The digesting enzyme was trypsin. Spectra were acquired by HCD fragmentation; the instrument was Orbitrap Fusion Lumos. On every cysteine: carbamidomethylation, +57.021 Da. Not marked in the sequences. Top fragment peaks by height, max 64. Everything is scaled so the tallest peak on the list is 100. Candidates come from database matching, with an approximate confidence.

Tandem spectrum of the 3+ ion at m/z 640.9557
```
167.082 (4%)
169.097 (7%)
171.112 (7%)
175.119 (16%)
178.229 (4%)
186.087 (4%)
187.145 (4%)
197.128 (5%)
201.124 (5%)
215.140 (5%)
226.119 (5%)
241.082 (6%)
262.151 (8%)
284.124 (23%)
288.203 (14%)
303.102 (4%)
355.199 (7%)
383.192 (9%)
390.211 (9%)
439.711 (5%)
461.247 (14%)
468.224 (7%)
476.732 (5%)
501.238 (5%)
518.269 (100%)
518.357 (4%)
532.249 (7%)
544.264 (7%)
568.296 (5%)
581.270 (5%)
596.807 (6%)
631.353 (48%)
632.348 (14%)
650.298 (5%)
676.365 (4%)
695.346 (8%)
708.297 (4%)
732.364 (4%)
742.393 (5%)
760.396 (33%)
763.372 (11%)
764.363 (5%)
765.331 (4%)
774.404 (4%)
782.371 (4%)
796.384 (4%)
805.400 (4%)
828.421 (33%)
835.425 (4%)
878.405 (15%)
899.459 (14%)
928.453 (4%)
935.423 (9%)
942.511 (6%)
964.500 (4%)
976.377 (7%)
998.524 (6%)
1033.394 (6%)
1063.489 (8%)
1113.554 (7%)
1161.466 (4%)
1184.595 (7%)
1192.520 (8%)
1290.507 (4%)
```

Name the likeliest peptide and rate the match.
GLSDHAS(ph)LDGQELGAQSR
Certainty: 0.98

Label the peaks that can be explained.
171.112 -> b2; 175.119 -> y1; 186.087 -> int. GQ; 201.124 -> int. LS; 262.151 -> y2; 390.211 -> y3; 439.711 -> b9-H3PO4²⁺; 461.247 -> y4; 501.238 -> y5-NH3; 518.269 -> y5; 532.249 -> b11-H3PO4²⁺; 581.270 -> b6; 631.353 -> y6; 650.298 -> b7-H3PO4; 742.393 -> y7-H2O; 760.396 -> y7; 763.372 -> b8-H3PO4; 878.405 -> b9-H3PO4; 928.453 -> y9-NH3; 935.423 -> b10-H3PO4; 976.377 -> b9; 1033.394 -> b10; 1063.489 -> b11-H3PO4; 1161.466 -> b11; 1192.520 -> b12-H3PO4; 1290.507 -> b12

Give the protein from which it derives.
SH3 domain-binding protein 5-like (Sh3bp5l, Q99LH9), residues 355 to 372; number of other genes with the same peptide: 1.

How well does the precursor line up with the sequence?
The calculated m/z is 640.9531, so the error is +4.1 ppm.

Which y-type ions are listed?
y1, y2, y3, y4, y5, y6 and y7.

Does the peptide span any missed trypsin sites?
No missed cleavages.